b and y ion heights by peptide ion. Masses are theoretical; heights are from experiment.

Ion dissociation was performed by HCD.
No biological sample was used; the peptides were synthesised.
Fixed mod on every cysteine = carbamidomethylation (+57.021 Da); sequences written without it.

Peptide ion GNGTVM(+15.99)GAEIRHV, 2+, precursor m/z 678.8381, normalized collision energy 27
<pre>
172.072; 73 "b2"
229.093; 56 "b3"
255.145; 307 "y2"
330.141; 123 "b4"
411.246; 324 "y3"
429.209; 65 "b5"
464.737; 153 "y8^2"
514.271; 193 "y9^2"
524.330; 293 "y4"
564.795; 172 "y10^2"
576.245; 112 "b6"
593.306; 757 "y11^2"
620.299; 657 "b12^2"
650.327; 81 "y12^2"
653.373; 350 "y5"
724.410; 98 "y6"
781.432; 832 "y7"
928.467; 999 "y8"
1027.535; 325 "y9"
1102.531; 167 "b11"
</pre>

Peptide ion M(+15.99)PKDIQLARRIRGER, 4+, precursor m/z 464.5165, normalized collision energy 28
<pre>
175.119; 277 "y1"
181.095; 162 "y3^2"
245.095; 117 "b2"
304.162; 22 "y2"
393.738; 25 "y6^2"
456.616; 955 "y11^3"
488.217; 172 "b4"
494.959; 999 "y12^3"
517.968; 56 "b13^3"
537.657; 726 "y13^3"
560.982; 291 "b14^3"
570.008; 909 "y14^3"
</pre>

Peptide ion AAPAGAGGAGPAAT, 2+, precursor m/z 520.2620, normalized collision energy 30
<pre>
120.066; 999 "y1"
143.081; 216 "b2"
191.103; 615 "y2"
240.134; 415 "b3"
311.171; 176 "b4"
359.193; 291 "y4"
368.193; 390 "b5"
416.214; 233 "y5"
439.230; 447 "b6"
487.251; 30 "y6"
496.251; 115 "b7"
544.273; 48 "y7"
553.273; 253 "b8"
601.294; 205 "y8"
624.310; 297 "b9"
672.331; 47 "y9"
681.331; 939 "b10"
729.353; 94 "y10"
778.384; 373 "b11"
849.421; 699 "b12"
897.442; 68 "y12"
920.458; 229 "b13"
</pre>

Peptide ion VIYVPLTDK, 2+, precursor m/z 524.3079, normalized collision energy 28
<pre>
147.113; 17 "y1"
213.160; 350 "b2"
262.140; 18 "y2"
287.166; 24 "y5^2"
336.700; 3 "y6^2"
363.187; 79 "y3"
376.223; 150 "b3"
418.232; 4 "y7^2"
474.774; 14 "y8^2"
475.292; 15 "b4"
476.271; 14 "y4"
573.324; 893 "y5"
672.393; 199 "y6"
835.456; 999 "y7"
948.540; 71 "y8"
</pre>

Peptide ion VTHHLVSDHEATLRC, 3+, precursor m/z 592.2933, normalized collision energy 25
<pre>
179.048; 114 "y1"
201.123; 73 "b2"
335.150; 41 "y2"
338.182; 245 "b3"
344.200; 14 "b6^2"
443.714; 389 "y7^2"
445.230; 36 "b8^2"
448.234; 65 "y3"
475.241; 117 "b4"
501.227; 64 "y8^2"
513.759; 335 "b9^2"
544.743; 210 "y9^2"
549.281; 183 "y4"
578.281; 596 "b10^2"
594.277; 233 "y10^2"
613.799; 136 "b11^2"
620.318; 574 "y5"
650.819; 421 "y11^2"
664.323; 35 "b12^2"
687.394; 88 "b6"
719.349; 999 "y12^2"
749.361; 346 "y6"
774.426; 18 "b7"
787.878; 376 "y13^2"
838.402; 77 "y14^2"
886.420; 30 "y7"
889.453; 190 "b8"
1088.479; 32 "y9"
1187.547; 40 "y10"
</pre>

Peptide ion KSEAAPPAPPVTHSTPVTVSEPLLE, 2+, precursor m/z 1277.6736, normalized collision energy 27
<pre>
261.145; 87 "y2"
374.229; 22 "y3"
416.214; 32 "b4"
471.281; 763 "y4"
487.251; 604 "b5"
584.304; 70 "b6"
600.324; 67 "y5"
681.357; 26 "b7"
687.356; 60 "y6"
736.381; 35 "b15^2"
752.394; 461 "b8"
786.424; 33 "y7"
834.441; 48 "b17^2"
849.446; 19 "b9"
884.965; 72 "b18^2"
887.472; 46 "y8"
934.499; 382 "b19^2"
978.015; 131 "b20^2"
1034.552; 270 "y20^2"
1042.537; 999 "b21^2"
1045.568; 59 "b11"
1083.593; 101 "y10"
1091.063; 90 "b22^2"
1146.615; 41 "b12"
1147.605; 446 "b23^2"
1204.147; 789 "b24^2"
1283.674; 30 "b13"
1370.706; 23 "b14"
1471.754; 40 "b15"
</pre>

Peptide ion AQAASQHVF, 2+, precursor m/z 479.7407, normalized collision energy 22
<pre>
166.086; 172 "y1"
200.103; 691 "b2"
265.155; 17 "y2"
271.140; 238 "b3"
342.177; 82 "b4"
344.674; 7 "y6^2"
347.667; 22 "b7^2"
380.193; 19 "y7^2"
397.201; 64 "b8^2"
402.214; 49 "y3"
429.209; 30 "b5"
444.222; 81 "y8^2"
530.272; 30 "y4"
557.268; 5 "b6"
617.304; 173 "y5"
688.341; 281 "y6"
694.327; 23 "b7"
759.378; 999 "y7"
793.395; 27 "b8"
</pre>

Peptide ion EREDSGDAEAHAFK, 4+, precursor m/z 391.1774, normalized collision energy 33
<pre>
147.113; 999 "y1"
183.113; 98 "y3^2"
251.642; 108 "y4^2"
286.151; 125 "b2"
287.161; 184 "y5^2"
294.181; 325 "y2"
351.682; 57 "y6^2"
365.218; 493 "y3"
387.201; 408 "y7^2"
415.194; 77 "b3"
444.714; 160 "y8^2"
473.225; 154 "y9^2"
502.277; 366 "y4"
530.221; 587 "b4"
573.314; 541 "y5"
599.242; 151 "b11^2"
617.253; 41 "b5"
702.357; 374 "y6"
773.394; 150 "y7"
</pre>